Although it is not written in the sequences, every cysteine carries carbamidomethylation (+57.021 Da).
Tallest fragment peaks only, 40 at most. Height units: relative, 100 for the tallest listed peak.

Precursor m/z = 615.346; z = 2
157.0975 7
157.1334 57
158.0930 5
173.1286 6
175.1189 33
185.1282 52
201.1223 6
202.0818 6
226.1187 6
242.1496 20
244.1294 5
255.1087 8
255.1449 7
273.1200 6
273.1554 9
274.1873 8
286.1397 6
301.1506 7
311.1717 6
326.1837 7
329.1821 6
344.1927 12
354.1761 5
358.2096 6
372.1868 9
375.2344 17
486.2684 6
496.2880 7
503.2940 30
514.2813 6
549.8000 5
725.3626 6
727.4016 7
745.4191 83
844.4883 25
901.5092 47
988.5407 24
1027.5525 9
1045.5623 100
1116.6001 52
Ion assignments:
y1	175.1189
y2	274.1873
y3	375.2344
y4	503.2940
y6	745.4191
y7	844.4883
y8	901.5092
y9	988.5407
y10	1045.5623
y11	1116.6001
b2	185.1282
b3	242.1496
b4	329.1821
b8	727.4016
y1-NH3	158.0930
y3-NH3	358.2096
y4-NH3	486.2684
y10-H2O	1027.5525
y10-H2O++	514.2813
y11-H2O++	549.8000
b4-H2O	311.1717
a2	157.1334
int GV	157.0975
int TV-CO	173.1286
int TV	201.1223
int GSG	202.0818
int SGV-H2O	226.1187
int SGV	244.1294
int AGSG	273.1200
int GVE	286.1397
int GSGV	301.1506
Proposed sequence: IAGSGVEIQTVR
Estimated confidence: firm
Mods: none
Formula: C52H92N16O18
Theoretical neutral mass: 1228.6776 Da
Cleavages seen: 10 of 11
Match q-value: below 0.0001
Precursor neutral mass: 1228.677 Da

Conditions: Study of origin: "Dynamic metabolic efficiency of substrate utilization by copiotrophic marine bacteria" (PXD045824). The study's record names Alteromonas macleodii and Ruegeria pomeroyi DSS-3. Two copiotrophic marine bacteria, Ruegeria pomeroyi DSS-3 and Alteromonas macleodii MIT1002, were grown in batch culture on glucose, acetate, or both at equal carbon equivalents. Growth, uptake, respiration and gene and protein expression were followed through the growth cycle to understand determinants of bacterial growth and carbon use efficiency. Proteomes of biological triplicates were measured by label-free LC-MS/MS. Conditions of this sample: strain: DSS-3; material: cells; medium: acetate. The sample was digested using trypsin. MS/MS acquired on Orbitrap Fusion.